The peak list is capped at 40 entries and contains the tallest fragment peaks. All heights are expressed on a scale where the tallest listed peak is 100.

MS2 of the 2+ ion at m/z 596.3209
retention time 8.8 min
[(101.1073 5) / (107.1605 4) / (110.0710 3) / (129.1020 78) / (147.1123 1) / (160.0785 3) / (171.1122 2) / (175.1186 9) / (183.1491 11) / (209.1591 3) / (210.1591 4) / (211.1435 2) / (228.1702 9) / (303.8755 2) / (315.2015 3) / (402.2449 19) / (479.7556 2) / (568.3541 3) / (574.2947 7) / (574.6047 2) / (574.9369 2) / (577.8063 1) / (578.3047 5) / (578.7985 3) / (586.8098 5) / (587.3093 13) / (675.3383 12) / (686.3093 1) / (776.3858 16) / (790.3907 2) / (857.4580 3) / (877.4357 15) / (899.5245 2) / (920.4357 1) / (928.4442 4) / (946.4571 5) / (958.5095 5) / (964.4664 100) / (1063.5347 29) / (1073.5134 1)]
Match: KVSTTTGDGVAR (99%)
Error: +1.5 ppm
Matched intensity: 64%
Bond coverage: 8 of 11
Protein match: DENN domain-containing protein 1A (DENND1A, Q8TEH3)
Neutral mass: 1190.627 Da
Fragment assignments: 175.12 y1, 402.24 y4, 574.29 y6, 675.34 y7, 776.39 y8, 877.44 y9, 964.47 y10, 1063.53 y11, 228.17 b2, 315.20 b3, 790.39 b8, 946.46 y10-H2O, 210.16 b2-H2O, 211.14 b2-NH3, 101.11 a1, 587.31 prec-H2O²⁺, 171.11 int. VA

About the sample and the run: The sample was taken from Homo sapiens. Proteolysis was carried out with trypsin. Spectra were recorded on Q Exactive using HCD fragmentation.